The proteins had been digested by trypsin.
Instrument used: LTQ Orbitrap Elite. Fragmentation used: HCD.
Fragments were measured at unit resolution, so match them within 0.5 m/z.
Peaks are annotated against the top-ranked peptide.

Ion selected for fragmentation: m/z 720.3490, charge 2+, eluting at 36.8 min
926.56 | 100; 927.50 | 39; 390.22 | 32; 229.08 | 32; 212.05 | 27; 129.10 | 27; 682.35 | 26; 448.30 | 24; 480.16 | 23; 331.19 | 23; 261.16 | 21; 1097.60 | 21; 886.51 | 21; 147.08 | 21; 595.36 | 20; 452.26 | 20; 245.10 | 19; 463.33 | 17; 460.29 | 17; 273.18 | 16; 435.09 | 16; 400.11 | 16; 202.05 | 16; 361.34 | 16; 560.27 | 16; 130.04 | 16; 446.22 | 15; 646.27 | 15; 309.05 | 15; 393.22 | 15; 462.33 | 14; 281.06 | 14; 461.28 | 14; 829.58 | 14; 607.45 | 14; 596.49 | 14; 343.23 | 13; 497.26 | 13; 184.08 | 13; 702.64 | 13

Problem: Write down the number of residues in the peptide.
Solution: 13 residues in total.

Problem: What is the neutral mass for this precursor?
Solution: The m/z less the proton mass (1.00728), all multiplied by 2, is 1438.683 Da.

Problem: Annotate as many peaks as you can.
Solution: 129.10 y1-H2O, 147.08 y1, 212.05 b2-NH3, 229.08 b2, 343.23 b3 or y3-H2O, 361.34 y3, 400.11 b4, 448.30 y4, 497.26 b5-NH3, 595.36 y5, 682.35 y6, 829.58 y7, 926.56 y8, 927.50 y8 iso1, 1097.60 y10

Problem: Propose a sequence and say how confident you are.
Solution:
- NNNGNPFSFSTIK (99%)

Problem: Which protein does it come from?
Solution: Resolvase domain protein (Ccel_2122, B8I433, Ruminiclostridium cellulolyticum), residues 226 to 238.

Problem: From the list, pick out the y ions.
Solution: y1, y3, y4, y5, y6, y7, y8 and y10.